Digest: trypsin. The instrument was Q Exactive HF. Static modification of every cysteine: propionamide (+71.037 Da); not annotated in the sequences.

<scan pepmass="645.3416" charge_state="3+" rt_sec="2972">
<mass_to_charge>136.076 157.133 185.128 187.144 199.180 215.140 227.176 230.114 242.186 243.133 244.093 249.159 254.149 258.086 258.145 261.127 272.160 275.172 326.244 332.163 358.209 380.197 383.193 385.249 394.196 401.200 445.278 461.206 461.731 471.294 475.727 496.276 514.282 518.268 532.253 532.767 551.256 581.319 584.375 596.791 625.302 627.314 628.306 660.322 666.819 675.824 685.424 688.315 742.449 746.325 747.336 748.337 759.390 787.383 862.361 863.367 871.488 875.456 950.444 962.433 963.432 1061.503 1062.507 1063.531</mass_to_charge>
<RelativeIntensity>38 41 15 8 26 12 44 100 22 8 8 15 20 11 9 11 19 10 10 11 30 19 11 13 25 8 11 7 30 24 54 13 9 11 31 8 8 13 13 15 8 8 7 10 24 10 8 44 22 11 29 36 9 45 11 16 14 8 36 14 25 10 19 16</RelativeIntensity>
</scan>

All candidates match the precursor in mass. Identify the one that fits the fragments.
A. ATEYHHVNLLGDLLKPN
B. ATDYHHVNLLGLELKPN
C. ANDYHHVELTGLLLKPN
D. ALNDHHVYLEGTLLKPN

Answer: D
A count of matched b and y ions gives 5 for A, 3 for B, 5 for C and 19 for D.

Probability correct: 99%
Ion assignments:
136.08	immonium Y
157.13	a2
185.13	b2
187.14	internal-TL-CO
199.18	internal-LL-CO
215.14	internal-TL
227.18	internal-LL
230.11	y2
242.19	internal-LK
243.13	internal-LE
254.15	internal-GTL-H2O
272.16	internal-GTL
358.21	y3
394.20	b7 2+
401.20	internal-LEGT
471.29	y4
475.73	b8 2+
551.26	b5
584.38	y5
596.79	b10 2+
625.30	b11 2+
660.32	a6
666.82	b12-H2O 2+
675.82	b12 2+
685.42	y6
688.32	b6
742.45	y7
759.39	a7
787.38	b7
871.49	y8
875.46	y15 2+
950.44	b8
1063.53	b9